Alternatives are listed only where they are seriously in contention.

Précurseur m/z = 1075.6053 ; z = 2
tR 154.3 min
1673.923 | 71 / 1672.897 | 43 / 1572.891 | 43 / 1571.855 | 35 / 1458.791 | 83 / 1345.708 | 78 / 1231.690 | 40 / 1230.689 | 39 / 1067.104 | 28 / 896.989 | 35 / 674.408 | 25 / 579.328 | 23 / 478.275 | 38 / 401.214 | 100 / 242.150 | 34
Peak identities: y3 (401.21); y11 (1230.69); y12 (1345.71); y13 (1458.79); y14 (1571.86); y15 (1672.90); b2 (242.15); b4 (478.28); b5 (579.33); y16-NH3(2+) (896.99); b6-H2O (674.41); parent-NH3(2+) (1067.10); y11 isotope (1231.69)
Best match: IQVHTLLDALNSFVVVPER
How sure: fairly high, 90%
PTMs: none
Elemental formula: C98H160N26O28
Precursor error: +3.0 ppm
Intensity explained: 84%
Neutral mass: 2149.196 Da

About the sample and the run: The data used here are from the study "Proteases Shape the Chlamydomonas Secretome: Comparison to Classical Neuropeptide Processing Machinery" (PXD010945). Source organism: Chlamydomonas reinhardtii. Recorded for this sample: material: soluble secretome of mating gametes; extract: SDS-PAGE gel slice, tryptic digest. Digestion: trypsin. Spectrometer: Orbitrap Fusion.